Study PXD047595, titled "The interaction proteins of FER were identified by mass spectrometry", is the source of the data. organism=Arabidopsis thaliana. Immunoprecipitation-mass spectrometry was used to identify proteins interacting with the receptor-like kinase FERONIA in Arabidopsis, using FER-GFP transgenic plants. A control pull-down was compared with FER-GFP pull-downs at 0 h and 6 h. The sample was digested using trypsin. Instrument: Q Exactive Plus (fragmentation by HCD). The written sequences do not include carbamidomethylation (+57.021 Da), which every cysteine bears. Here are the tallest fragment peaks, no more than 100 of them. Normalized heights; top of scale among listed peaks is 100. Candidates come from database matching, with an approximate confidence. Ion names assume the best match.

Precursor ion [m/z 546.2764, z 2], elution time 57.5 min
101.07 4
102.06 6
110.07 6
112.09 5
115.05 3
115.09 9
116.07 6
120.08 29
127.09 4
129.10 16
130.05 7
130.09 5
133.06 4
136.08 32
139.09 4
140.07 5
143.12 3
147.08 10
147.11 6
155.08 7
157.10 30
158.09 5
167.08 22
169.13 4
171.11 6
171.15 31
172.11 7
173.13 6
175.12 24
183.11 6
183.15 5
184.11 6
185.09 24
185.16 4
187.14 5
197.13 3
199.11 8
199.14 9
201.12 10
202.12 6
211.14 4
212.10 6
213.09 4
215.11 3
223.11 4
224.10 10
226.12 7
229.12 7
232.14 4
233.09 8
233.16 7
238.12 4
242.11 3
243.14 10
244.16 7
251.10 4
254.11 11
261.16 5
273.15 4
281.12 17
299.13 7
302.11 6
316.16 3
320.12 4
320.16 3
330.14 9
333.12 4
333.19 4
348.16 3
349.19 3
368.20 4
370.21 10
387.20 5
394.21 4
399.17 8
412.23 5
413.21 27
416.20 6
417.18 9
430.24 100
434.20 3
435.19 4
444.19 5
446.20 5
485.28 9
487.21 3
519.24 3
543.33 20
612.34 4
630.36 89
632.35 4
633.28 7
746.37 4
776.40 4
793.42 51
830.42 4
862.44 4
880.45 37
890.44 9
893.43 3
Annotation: 175.12 (y1) | 232.14 (y2) | 333.19 (y3) | 430.24 (y4) | 543.33 (y5) | 630.36 (y6) | 793.42 (y7) | 880.45 (y8) | 115.05 (b2) | 212.10 (b3) | 299.13 (b4) | 158.09 (y1-NH3) | 215.11 (y2-NH3) | 316.16 (y3-NH3) | 412.23 (y4-H2O) | 413.21 (y4-NH3) | 612.34 (y6-H2O) | 776.40 (y7-NH3) | 862.44 (y8-H2O) | 281.12 (b4-H2O) | 444.19 (b5-H2O) | 184.11 (a3) | 127.09 (int GP-CO) | 155.08 (int GP) | 157.10 (int PS-CO) | 167.08 (int PS-H2O) | 171.11 (int PT-CO) | 173.13 (int SI-CO) | 183.11 (int SI-H2O) | 183.15 (int IP-CO) | 185.09 (int PS) | 199.11 (int PT) | 201.12 (int SI) | 211.14 (int IP) | 223.11 (int SY-CO) | 224.10 (int GPS-H2O) | 233.09 (int SY-H2O) | 242.11 (int GPS) | 251.10 (int SY) | 330.14 (int PSY-H2O) | 348.16 (int PSY) | 435.19 (int PSYS) | 112.09 (imm. R-NH3) | 136.08 (imm. Y)
Possible peptides:
1. GGPSYSIPTGR	firm
Modifications: none
Monoisotopic mass: 1090.5407 Da
Mass error: -2.3 ppm
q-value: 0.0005
From protein: Peroxidase 57 (PER57, Q43729)
Residues: 131-141
Residues whose order the peaks leave open: none